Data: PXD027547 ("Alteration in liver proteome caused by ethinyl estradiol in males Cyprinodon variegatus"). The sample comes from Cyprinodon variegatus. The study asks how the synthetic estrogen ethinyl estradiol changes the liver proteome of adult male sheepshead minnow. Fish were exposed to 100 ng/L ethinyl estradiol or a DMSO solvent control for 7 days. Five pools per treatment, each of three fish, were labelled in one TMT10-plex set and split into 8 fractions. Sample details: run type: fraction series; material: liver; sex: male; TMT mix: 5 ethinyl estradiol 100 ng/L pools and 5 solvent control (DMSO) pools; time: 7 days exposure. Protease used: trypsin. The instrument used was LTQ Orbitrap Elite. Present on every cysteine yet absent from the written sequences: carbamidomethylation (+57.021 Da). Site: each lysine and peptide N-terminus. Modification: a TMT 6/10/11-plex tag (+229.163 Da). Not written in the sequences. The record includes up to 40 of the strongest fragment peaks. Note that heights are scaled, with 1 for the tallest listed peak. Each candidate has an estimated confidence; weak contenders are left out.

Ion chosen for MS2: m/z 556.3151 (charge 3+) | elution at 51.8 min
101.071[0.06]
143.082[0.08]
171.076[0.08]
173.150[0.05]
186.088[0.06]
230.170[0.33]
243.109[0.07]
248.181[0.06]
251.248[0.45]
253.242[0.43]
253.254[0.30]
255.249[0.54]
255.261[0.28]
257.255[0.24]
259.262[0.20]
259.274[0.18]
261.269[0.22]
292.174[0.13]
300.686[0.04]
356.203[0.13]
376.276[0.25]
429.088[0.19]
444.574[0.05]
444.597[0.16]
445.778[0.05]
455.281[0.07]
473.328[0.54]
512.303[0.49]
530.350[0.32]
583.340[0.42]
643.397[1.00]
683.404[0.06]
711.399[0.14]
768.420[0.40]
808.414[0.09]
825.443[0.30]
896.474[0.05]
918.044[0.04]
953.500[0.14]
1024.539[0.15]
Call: GPAGAQGGAGAP(+15.99)GPK
Reliability: 90%
Mods: oxidation on P12
Elemental formula: C66[13C]8H121N19[15N]2O22
Precursor error: +1.8 ppm
Explained intensity: 57%
Bonds covered: 12 of 14
Protein: Collagen, type I, alpha 1b (A0A3Q2E2Q0)
Organism: Cyprinodon variegatus
Observed mass: 1665.923 Da
Assigned peaks:
ion	m/z
y1	376.276
y2	473.328
y3	530.350
y4	643.397
b3	455.281
b4	512.303
b5	583.340
b6	711.399
b7	768.420
b8	825.443
b9	896.474
b10	953.500
b11	1024.539
b8-NH3	808.414
a6	683.404
int(P(+15.99)G-CO)	143.082
int(P(+15.99)G)	171.076
int(QG)	186.088
int(QGG)	243.109
imm. Q	101.071
intact tag	230.170